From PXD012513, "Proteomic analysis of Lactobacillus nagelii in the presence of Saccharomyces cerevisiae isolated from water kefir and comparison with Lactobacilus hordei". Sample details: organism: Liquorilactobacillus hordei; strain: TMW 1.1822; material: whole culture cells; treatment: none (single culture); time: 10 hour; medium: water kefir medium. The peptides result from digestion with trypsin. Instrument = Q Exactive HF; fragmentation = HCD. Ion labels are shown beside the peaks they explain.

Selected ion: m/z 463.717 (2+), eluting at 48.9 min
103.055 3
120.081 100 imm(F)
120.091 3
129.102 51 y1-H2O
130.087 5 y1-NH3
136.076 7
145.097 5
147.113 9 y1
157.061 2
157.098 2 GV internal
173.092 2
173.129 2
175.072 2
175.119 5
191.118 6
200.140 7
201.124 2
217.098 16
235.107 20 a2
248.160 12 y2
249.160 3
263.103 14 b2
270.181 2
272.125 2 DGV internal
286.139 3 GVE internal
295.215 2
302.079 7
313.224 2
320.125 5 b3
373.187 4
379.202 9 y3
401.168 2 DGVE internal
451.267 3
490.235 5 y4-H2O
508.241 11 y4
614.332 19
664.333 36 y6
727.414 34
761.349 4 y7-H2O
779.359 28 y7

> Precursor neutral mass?
With 1.00728 as the proton mass, (m/z − 1.00728) × 2 = 925.419 Da.

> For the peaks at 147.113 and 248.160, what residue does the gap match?
The spacing of 101.047 matches threonine (T), whose residue mass is 101.048.

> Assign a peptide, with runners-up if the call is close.
FDGVEMTK - 0.99
Probable second peptide in the scan: AKLYYLR/2 at m/z 463.78, with y1 175.119, b2 200.140, b3 313.224, y3 451.267, y4 614.332, y5 727.414